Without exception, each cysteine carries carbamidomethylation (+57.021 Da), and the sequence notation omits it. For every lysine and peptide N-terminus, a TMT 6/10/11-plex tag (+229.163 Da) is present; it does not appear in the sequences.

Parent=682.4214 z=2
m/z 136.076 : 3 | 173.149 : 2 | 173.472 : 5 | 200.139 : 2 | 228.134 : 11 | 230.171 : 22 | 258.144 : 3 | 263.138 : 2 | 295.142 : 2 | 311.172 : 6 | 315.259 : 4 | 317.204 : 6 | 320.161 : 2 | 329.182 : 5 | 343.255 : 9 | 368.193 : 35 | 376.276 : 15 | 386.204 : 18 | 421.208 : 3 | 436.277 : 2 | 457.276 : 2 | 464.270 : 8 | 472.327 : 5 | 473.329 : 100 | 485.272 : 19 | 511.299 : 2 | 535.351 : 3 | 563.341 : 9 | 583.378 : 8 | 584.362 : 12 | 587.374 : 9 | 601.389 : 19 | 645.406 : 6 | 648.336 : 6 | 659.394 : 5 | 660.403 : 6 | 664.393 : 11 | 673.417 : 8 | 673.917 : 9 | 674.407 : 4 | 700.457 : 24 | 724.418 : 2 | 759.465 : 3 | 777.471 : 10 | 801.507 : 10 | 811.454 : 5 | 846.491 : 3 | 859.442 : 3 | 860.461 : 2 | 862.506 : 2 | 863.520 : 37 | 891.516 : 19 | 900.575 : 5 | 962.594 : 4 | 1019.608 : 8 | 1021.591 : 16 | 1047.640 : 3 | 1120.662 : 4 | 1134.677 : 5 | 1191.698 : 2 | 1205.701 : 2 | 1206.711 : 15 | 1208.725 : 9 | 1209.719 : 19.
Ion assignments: {"200.139": "int(LN-CO)", "228.134": "int(LN)", "230.171": "tag ion", "311.172": "int(TLN-H2O)", "317.204": "b_1+", "329.182": "int(TLN)", "376.276": "y_1+", "436.277": "a_2+", "464.270": "b_2+", "473.329": "y_2+", "535.351": "a_3+", "563.341": "b_3+", "587.374": "y_3+", "664.393": "b_4+", "673.417": "prec-H2O++", "673.917": "prec-NH3++", "700.457": "y_4+", "759.465": "b_5-H2O+", "777.471": "b_5+", "801.507": "y_5+", "863.520": "a_6+", "891.516": "b_6+", "900.575": "y_6+", "1047.640": "y_7+"}
Top hit: SFVTLNPK [confident]
Modified residues: only the fixed ones
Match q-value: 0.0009
From protein: Uncharacterized protein (CHLRE_12g554350v5, A0A2K3D5W8)
Residues: 243-250
Taxon: Chlamydomonas reinhardtii
Precursor neutral mass: 1362.828 Da

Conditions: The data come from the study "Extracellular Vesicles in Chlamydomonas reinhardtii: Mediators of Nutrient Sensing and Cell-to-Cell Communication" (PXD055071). Organism of origin: Chlamydomonas reinhardtii. Recorded for this sample: material: extracellular vesicles from culture medium. For digestion, trypsin was used. Peptides were fragmented with HCD and the spectra were recorded on Orbitrap Fusion.